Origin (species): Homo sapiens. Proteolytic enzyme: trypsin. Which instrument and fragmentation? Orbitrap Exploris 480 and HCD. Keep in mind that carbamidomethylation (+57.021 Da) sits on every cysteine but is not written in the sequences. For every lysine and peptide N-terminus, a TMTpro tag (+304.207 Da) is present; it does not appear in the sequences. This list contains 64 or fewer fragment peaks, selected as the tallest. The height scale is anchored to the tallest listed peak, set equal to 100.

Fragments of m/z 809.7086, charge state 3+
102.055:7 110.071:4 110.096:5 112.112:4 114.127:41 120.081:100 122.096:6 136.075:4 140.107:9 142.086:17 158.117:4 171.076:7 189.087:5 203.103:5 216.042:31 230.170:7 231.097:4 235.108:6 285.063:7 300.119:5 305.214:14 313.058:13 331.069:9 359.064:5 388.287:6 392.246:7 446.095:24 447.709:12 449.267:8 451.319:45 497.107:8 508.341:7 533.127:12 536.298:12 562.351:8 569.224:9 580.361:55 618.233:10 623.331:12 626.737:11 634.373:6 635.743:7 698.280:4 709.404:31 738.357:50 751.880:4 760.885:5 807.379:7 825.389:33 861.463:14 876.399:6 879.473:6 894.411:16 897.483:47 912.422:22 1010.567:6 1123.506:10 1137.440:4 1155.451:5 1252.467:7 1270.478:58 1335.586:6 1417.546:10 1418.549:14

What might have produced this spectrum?
- SGSSDSSY(+79.97)DFLSTEEK (99%)

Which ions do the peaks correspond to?
102.055 imm. E, 120.081 imm. F, 136.075 imm. Y, 171.076 internal ST-H2O, 189.087 internal ST, 203.103 internal TE-CO, 216.042 imm. Y(ph), 231.097 internal TE, 305.214 cleaved tag, 313.058 internal SY(+79.97)-H2O, 331.069 internal SY(+79.97), 359.064 internal Y(+79.97)D, 392.246 b1, 446.095 internal SY(+79.97)D, 449.267 b2, 451.319 y1, 533.127 internal DSSY(+79.97), 536.298 b3, 562.351 y2-H2O, 580.361 y2, 623.331 b4, 709.404 y3, 738.357 b5, 807.379 b6-H2O, 825.389 b6, 879.473 y5-H2O, 894.411 b7-H2O, 897.483 y5, 912.422 b7, 1010.567 y6, 1137.440 b8-H2O, 1155.451 b8, 1252.467 b9-H2O, 1270.478 b9, 1417.546 b10, 1418.549 b10 iso1

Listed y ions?
y1, y2, y3, y5 and y6.

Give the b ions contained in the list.
b1, b2, b3, b4, b5, b6, b7, b8, b9 and b10.